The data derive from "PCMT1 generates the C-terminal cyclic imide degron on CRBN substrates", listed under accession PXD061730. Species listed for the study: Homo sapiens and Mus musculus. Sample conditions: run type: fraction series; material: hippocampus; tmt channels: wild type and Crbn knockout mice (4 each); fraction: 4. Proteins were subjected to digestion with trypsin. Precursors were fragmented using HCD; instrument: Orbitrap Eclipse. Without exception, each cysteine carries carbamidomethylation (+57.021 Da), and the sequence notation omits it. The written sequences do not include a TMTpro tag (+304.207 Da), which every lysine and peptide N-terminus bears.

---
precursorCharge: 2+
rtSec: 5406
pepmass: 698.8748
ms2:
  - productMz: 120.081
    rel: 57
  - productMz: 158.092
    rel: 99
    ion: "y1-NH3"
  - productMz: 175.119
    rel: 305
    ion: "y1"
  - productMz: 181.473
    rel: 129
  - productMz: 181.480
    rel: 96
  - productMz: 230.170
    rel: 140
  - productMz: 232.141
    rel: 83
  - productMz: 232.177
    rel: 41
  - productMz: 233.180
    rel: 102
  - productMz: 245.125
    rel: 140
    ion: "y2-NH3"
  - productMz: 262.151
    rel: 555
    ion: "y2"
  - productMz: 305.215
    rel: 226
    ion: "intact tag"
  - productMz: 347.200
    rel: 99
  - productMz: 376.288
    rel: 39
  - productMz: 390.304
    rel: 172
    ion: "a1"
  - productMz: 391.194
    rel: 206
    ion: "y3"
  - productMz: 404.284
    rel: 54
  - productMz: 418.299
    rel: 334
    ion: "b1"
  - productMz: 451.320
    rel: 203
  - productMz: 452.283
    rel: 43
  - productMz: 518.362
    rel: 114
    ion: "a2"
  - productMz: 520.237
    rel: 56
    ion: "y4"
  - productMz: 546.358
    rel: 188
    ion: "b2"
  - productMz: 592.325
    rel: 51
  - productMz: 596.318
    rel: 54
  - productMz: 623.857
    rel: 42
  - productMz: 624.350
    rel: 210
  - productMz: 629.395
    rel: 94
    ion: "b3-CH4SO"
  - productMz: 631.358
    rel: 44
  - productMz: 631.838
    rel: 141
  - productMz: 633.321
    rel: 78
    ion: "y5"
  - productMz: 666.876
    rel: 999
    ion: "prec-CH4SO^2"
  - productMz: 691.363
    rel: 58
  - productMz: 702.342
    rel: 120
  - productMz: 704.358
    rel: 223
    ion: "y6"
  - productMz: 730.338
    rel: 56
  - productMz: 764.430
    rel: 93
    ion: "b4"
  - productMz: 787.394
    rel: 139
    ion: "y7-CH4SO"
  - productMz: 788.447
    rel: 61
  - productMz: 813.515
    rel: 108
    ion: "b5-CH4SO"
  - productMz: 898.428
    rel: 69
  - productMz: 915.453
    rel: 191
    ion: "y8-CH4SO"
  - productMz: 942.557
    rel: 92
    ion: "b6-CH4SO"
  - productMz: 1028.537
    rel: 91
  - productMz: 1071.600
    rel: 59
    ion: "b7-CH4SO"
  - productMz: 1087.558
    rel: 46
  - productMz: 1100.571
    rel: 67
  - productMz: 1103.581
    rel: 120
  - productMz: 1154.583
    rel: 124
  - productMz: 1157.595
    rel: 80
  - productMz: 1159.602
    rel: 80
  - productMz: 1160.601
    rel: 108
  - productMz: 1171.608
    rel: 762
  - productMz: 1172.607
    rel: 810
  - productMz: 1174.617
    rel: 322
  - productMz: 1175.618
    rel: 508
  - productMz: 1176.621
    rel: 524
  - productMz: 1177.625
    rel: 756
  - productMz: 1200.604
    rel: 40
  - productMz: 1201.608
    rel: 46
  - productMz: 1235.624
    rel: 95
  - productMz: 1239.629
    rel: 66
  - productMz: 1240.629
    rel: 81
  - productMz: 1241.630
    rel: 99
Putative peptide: LQM[Oxidation]ALEESR
Confidence: 99%
Could also be: -
Precursor mass error: -0.1 ppm | Intensity explained: 40% | Bond coverage: 8 of 8 | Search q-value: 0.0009 | Order not fixed by the main ion series: none